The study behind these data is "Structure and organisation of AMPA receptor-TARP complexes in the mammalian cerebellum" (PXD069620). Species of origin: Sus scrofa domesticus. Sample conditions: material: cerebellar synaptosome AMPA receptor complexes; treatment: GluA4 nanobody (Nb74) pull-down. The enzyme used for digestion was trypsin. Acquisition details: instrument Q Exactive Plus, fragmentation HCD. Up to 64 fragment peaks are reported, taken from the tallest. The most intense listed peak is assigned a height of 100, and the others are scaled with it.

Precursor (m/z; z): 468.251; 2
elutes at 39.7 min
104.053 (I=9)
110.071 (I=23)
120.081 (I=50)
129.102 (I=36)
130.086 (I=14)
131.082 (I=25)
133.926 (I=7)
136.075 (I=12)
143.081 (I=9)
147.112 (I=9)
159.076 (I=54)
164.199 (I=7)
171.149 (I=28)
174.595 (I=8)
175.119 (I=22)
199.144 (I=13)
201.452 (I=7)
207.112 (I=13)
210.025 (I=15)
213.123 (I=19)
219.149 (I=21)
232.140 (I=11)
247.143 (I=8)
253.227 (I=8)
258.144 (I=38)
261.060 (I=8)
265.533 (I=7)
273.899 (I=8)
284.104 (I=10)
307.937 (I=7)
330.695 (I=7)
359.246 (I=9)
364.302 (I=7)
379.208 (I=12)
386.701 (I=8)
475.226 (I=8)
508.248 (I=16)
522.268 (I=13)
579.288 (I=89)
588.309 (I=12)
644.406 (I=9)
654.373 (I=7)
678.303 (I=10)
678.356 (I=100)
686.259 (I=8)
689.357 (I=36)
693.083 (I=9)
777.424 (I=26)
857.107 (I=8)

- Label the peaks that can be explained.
  175.12 y1 +R, 232.14 y2 +G, 379.21 y3 +F, 508.25 y4 +E, 579.29 y5 +A, 678.36 y6 +V, 777.42 y7 +V, 159.08 b2 +SA, 258.14 b3 +V, 131.08 a2, 171.15 internal VV-CO, 199.14 internal VV, 120.08 imm(F)

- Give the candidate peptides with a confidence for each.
  SAVVAEFGR (secure)